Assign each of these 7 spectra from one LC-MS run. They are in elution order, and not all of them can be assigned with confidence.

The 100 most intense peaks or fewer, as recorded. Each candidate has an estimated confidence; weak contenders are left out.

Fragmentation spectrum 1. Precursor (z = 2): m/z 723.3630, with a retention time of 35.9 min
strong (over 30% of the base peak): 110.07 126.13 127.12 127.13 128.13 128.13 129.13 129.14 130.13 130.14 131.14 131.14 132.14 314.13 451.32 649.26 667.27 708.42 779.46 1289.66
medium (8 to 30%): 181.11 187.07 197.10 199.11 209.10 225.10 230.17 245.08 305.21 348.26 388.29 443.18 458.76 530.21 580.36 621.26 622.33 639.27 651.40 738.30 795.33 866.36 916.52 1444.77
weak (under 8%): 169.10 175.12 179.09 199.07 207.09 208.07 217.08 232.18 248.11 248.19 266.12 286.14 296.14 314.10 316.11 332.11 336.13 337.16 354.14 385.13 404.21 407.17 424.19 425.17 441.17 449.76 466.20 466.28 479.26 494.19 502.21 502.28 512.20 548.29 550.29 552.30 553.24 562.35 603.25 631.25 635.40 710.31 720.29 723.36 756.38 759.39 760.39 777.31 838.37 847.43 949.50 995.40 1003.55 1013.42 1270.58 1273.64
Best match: NPDDPQAQEK(+304.21)
Certainty: 40%
Other possibilities: nothing close
Fragment ions: tag reporter = 130.14, tag reporter = 129.13, tag reporter = 126.13, y3 = 708.42, tag reporter = 132.14, tag reporter = 131.14, y4 = 779.46, tag reporter = 130.13, tag reporter = 129.14, tag reporter = 131.14, tag reporter = 128.13, tag reporter = 127.13, tag reporter = 127.12, tag reporter = 128.13, b6 = 667.27, y1 = 451.32, b6-H2O = 649.26, a6 = 639.27, b7 = 738.30, y2 = 580.36, intact tag = 305.21, b8 = 866.36, internal-PDDP = 425.17, b9 = 995.40, y2-H2O = 562.35, a7 = 710.31, a8 = 838.37, b7-H2O = 720.29

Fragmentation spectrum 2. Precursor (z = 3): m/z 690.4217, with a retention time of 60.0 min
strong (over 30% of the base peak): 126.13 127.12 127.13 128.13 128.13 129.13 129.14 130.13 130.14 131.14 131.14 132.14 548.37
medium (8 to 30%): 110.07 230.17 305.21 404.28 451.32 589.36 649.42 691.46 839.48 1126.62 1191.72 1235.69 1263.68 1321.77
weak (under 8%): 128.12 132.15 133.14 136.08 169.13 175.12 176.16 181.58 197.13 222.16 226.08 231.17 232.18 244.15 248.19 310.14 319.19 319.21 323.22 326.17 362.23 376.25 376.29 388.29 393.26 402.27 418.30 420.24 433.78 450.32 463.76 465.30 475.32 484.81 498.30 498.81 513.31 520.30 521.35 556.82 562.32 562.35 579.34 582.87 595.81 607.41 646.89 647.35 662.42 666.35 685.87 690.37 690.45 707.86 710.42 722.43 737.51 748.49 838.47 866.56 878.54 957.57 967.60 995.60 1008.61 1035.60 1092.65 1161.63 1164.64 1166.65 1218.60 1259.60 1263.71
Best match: (+304.21)-K(+304.21)EEPVEVTPK(+304.21) isolated at M+1
Certainty: 99%
Other possibilities: nothing close
Formula: C75[13C]21H161N15[15N]6O27 | Calculated monoisotopic mass: 2067.2397 Da | Order taken from the database: none
Fragment ions: tag reporter = 131.14, tag reporter = 130.14, tag reporter = 129.13, tag reporter = 131.14, tag reporter = 132.14, tag reporter = 130.13, tag reporter = 129.14, tag reporter = 128.13, tag reporter = 128.13, tag reporter = 127.13, tag reporter = 126.13, tag reporter = 127.12, y2 = 548.37, y1 = 451.32, intact tag = 305.21, y3 = 649.42, b5 = 1191.72, b3++ 13C = 498.81, b3++ = 498.30, tag reporter = 132.15, b4 = 1092.65, b3 = 995.60, tag reporter = 133.14, internal-EPV = 326.17, tag reporter = 128.12, y4 = 748.49, b2++ = 433.78, b7++ = 710.42, b2 = 866.56, b1 = 737.51, a3 = 967.60

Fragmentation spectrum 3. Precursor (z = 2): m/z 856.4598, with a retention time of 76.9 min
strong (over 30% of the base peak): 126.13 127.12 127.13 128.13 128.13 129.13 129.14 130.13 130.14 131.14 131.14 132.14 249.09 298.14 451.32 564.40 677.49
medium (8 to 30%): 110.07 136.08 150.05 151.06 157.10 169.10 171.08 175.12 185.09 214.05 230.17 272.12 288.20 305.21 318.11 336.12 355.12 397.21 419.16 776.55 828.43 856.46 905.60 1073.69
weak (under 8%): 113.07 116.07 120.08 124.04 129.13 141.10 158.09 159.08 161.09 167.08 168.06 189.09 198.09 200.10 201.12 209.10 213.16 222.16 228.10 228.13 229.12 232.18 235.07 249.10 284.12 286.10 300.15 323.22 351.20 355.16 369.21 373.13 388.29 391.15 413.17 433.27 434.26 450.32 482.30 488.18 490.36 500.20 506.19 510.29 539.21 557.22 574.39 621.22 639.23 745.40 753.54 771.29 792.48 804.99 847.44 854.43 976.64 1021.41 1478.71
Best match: TM(+15.99)STSDPAEVLIK(+304.21)
Certainty: 99%
Other possibilities: nothing close
Formula: C67[13C]7H127N15[15N]2O26S | Calculated monoisotopic mass: 1710.9034 Da | Order taken from the database: T1-M2, T4-D6
Fragment ions: y1 = 451.32, tag reporter = 126.13, tag reporter = 128.13, tag reporter = 130.14, tag reporter = 131.14, tag reporter = 130.13, tag reporter = 127.13, tag reporter = 131.14, tag reporter = 128.13, tag reporter = 129.14, tag reporter = 129.13, tag reporter = 132.14, y2 = 564.40, tag reporter = 127.12, b2 = 249.09, y3 = 677.49, internal-PAE = 298.14, internal-PAEV = 397.21, y7 = 1073.69, intact tag = 305.21, parent++ = 856.46, y4 = 776.55, b3 = 336.12, b2-CH4SO = 185.09, b3-H2O = 318.11, y5 = 905.60, b3-CH4SO = 272.12, b4-H2O = 419.16, b6-H2O = 621.22, internal-PAEVL = 510.29, y6 = 976.64, internal-AEV = 300.15, internal-DPA = 284.12, internal-DPAE = 413.17, b6 = 639.23, internal-STSD = 391.15, b5-H2O = 506.19, tag reporter = 129.13

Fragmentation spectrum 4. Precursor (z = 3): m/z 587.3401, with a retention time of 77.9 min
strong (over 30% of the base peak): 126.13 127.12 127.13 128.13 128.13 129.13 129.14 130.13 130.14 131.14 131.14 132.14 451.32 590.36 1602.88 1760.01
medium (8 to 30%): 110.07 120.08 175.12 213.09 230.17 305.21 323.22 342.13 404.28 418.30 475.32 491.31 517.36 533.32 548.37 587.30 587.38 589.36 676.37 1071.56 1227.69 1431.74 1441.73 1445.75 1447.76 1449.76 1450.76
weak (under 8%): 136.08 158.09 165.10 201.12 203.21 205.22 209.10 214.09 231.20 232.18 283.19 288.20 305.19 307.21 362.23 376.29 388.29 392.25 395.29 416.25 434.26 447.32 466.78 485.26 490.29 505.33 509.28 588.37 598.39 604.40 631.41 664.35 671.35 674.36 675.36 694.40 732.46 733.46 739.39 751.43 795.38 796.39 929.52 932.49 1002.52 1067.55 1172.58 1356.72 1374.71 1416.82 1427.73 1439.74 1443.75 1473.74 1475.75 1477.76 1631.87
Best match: unidentified

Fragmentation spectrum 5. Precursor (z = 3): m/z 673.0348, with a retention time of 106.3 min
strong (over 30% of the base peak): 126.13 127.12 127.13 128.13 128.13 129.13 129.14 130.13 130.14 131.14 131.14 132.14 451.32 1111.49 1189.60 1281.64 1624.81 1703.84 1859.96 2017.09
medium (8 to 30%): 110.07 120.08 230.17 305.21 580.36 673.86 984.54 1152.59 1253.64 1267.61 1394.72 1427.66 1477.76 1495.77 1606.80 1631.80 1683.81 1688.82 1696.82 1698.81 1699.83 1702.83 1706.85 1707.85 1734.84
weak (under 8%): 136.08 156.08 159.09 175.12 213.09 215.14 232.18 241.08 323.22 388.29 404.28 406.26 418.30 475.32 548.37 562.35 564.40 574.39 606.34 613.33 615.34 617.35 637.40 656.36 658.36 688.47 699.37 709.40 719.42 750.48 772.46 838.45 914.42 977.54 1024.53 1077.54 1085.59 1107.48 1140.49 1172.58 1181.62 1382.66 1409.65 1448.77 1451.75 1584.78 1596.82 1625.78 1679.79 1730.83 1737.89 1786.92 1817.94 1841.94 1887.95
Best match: (+304.21)-TYSYLTPDLWK(+304.21) plus a sodium ion in place of a proton (+21.982 Da), site not determined
Certainty: 40%
Other possibilities: nothing close
Fragment ions: tag reporter = 129.13, tag reporter = 130.13, tag reporter = 128.13, tag reporter = 131.14, tag reporter = 132.14, tag reporter = 129.14, tag reporter = 130.14, tag reporter = 131.14, tag reporter = 128.13, tag reporter = 127.12, tag reporter = 127.13, tag reporter = 126.13, y1 = 451.32, parent = 2017.09, b8 = 1267.61, intact tag = 305.21, y5 = 984.54, imm. Y = 136.08, y3 = 750.48, b1 = 406.26, b3 = 656.36, imm. W = 159.09, y9 = 1448.77, y2 = 637.40, y6 = 1085.59

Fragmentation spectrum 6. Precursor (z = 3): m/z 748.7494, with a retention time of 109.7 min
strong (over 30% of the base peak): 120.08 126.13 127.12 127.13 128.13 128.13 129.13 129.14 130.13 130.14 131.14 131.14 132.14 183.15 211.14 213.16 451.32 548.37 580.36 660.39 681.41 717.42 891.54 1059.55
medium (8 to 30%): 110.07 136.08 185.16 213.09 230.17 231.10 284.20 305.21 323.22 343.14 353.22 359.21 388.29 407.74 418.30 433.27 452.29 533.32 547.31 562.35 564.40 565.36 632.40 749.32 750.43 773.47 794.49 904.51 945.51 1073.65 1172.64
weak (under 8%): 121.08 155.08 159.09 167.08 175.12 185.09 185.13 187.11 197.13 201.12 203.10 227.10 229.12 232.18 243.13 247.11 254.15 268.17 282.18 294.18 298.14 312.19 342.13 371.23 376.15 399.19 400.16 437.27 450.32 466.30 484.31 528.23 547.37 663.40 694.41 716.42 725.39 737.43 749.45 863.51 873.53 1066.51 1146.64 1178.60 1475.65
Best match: VLALSVETEYTFPLTEK(+304.21)
Certainty: 98%
Other possibilities: nothing close
Formula: C98[13C]7H167N19[15N]2O32 | Calculated monoisotopic mass: 2243.2262 Da | Order taken from the database: V1-L2, L4-S5, V6-F12
Fragment ions: y1 = 451.32, y3 = 681.41, tag reporter = 127.13, tag reporter = 126.13, y5 = 891.54, tag reporter = 129.13, tag reporter = 128.13, imm. F = 120.08, tag reporter = 127.12, tag reporter = 132.14, tag reporter = 130.14, y2 = 580.36, tag reporter = 128.13, tag reporter = 130.13, tag reporter = 131.14, tag reporter = 129.14, tag reporter = 131.14, b2 = 213.16, b3 = 284.20, intact tag = 305.21, imm. Y = 136.08, a2 = 185.16, y4 = 794.49, b6-H2O = 565.36, y2-H2O = 562.35, y5-H2O = 873.53, y3-H2O = 663.40, y5-H2O++ = 437.27, internal-PLT-H2O = 294.18, internal-PLT = 312.19, b5-H2O = 466.30, b7-H2O = 694.41, b5 = 484.31, imm. F 13C = 121.08, internal-ALSV = 371.23

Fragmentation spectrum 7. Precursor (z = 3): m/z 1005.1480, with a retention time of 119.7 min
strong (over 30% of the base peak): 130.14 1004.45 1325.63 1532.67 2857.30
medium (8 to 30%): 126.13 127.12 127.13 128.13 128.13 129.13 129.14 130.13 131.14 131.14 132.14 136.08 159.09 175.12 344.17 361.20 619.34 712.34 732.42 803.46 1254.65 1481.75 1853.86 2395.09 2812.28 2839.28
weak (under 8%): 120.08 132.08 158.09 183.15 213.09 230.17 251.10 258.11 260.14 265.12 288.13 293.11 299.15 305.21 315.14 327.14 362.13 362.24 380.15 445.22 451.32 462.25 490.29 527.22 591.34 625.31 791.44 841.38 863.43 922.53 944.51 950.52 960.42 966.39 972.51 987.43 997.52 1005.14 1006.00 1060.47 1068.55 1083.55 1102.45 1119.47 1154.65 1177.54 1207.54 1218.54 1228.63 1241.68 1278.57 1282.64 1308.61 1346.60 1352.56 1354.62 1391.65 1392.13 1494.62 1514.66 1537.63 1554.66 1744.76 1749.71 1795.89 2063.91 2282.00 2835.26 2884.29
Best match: (+304.21)-GQELAFPLSPDWQVDYESYTWR with a sodium ion in place of a proton (+21.982 Da); the site is not settled
Certainty: 90%
Other possibilities: nothing close
Fragment ions: tag reporter = 130.14, y11 = 1532.67, tag reporter = 132.14, tag reporter = 130.13, tag reporter = 128.13, tag reporter = 129.13, tag reporter = 128.13, y1 = 175.12, tag reporter = 126.13, tag reporter = 131.14, tag reporter = 129.14, tag reporter = 127.13, tag reporter = 131.14, y5 = 712.34, tag reporter = 127.12, b3 = 619.34, b11 = 1481.75, b5 = 803.46, imm. W = 159.09, y2-NH3 = 344.17, y19 = 2395.09, imm. Y = 136.08, b4 = 732.42, y2 = 361.20, b6 = 950.52, imm. F = 120.08, y8 = 1119.47, y9 = 1218.54, internal-TW-CO = 260.14, b2 = 490.29, internal-TW = 288.13, y16 = 2063.91, internal-YE = 293.11, y3-NH3 = 445.22, intact tag = 305.21, y1-NH3 = 158.09, a3 = 591.34, internal-YES-H2O = 362.13, y10 = 1346.60, b1 = 362.24, parent+++ = 1005.14, y18 = 2282.00, y8-NH3 = 1102.45, y3 = 462.25, internal-SY = 251.10, internal-YES = 380.15, a6 = 922.53, internal-QE = 258.11, y4 = 625.31, b13 = 1795.89, y11-H2O = 1514.66, internal-WQ = 315.14, y13-NH3 = 1749.71, internal-YT = 265.12, y6 = 841.38

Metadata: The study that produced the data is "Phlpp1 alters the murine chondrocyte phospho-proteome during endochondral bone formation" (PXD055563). Sample from Mus musculus. Sample conditions: material: chondrocytes; extract: total protein (unenriched); fraction: 03. Digestion of the proteins employed trypsin. Instrument for these spectra: Orbitrap Fusion Lumos.